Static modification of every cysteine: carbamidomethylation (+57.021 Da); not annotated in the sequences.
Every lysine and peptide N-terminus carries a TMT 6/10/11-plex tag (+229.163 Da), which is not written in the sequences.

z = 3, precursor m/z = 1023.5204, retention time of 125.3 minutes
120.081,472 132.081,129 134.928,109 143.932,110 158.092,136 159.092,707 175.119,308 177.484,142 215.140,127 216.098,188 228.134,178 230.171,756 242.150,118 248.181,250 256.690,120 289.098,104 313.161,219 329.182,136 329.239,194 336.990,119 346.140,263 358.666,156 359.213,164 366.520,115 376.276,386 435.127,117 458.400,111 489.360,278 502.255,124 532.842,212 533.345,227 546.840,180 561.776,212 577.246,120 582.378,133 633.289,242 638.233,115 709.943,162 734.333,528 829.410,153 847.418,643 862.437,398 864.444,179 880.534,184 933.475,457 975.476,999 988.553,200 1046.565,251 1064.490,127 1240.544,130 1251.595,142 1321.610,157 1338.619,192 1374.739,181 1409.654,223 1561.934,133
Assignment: ENCTLQFESAWVLTNIASGNSLQTR
Confidence in the match: firm, 99%
Modified residues: only the fixed ones
Formula: C129[13C]4H211N36[15N]O44S
Calculated mass: 3067.5236 Da
Precursor mass error: +5.1 ppm
Intensity explained: 58%
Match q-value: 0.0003
Protein match: Importin subunit alpha-5 (Kpna1, Q60960)
Protein positions: 139-163
Order taken from the database: N2-C3, F7-E8, W11-V12, L13-N15, S18-T24
Fragment annotation:
975.48 b6
230.17 cleaved tag
159.09 imm. W
847.42 b5
734.33 b4
120.08 imm. F
933.48 y9
862.44 y8
175.12 y1
1046.57 y10
633.29 b3
1409.65 b10
1338.62 b9
216.10 internal TN
1374.74 y13
228.13 internal NI
359.21 b1
829.41 b5-H2O
1251.60 b8
329.18 internal LTN
158.09 y1-NH3
215.14 internal TL
242.15 internal LQ

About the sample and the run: Source species: Mus musculus. The sample: material: spinal cord, Triton X-100 insoluble fraction; extract: 0.5% Triton X-100 insoluble fraction. Digestion enzyme: trypsin. The mass spectrometer was Orbitrap Fusion Lumos.